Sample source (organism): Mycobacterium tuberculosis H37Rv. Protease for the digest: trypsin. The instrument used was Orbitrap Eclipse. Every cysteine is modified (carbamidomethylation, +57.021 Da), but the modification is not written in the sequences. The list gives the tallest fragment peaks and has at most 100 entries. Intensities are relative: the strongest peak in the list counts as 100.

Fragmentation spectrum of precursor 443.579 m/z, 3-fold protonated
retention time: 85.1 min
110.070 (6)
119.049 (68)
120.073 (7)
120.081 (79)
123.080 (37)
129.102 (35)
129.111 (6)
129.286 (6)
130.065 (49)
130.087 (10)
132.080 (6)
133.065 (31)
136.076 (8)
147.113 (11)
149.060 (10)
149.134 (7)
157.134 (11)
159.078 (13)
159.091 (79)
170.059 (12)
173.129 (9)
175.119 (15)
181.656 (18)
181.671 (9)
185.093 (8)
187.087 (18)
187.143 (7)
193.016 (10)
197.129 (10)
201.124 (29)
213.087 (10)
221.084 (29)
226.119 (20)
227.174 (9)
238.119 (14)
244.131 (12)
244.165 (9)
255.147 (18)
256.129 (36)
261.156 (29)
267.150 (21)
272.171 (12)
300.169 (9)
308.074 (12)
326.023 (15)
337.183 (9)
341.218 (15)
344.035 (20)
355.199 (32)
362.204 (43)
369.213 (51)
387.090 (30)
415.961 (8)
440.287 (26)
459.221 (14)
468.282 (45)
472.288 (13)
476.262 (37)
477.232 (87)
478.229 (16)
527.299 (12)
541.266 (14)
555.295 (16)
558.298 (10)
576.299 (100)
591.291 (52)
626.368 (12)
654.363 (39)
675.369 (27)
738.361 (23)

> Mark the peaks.
  147.113 y1
  261.156 y2
  362.204 y3
  477.232 y4
  576.299 y5
  675.369 y6
  197.129 b2
  355.199 b4
  468.282 b5
  654.363 b6
  129.102 y1-H2O
  130.087 y1-NH3
  244.131 y2-NH3
  459.221 y4-H2O
  440.287 a5
  626.368 a6
  238.119 int PSA-H2O
  256.129 int PSA
  369.213 int PSAI
  555.295 int PSAIW
  159.091 immonium W

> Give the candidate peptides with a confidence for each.
VPSAIWVVDTNK - confident

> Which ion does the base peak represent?
Peak m/z 576.299 -> y5: the last 5 residues (VDTNK), charge 1+.

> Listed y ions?
y1, y2, y3, y4, y5 and y6.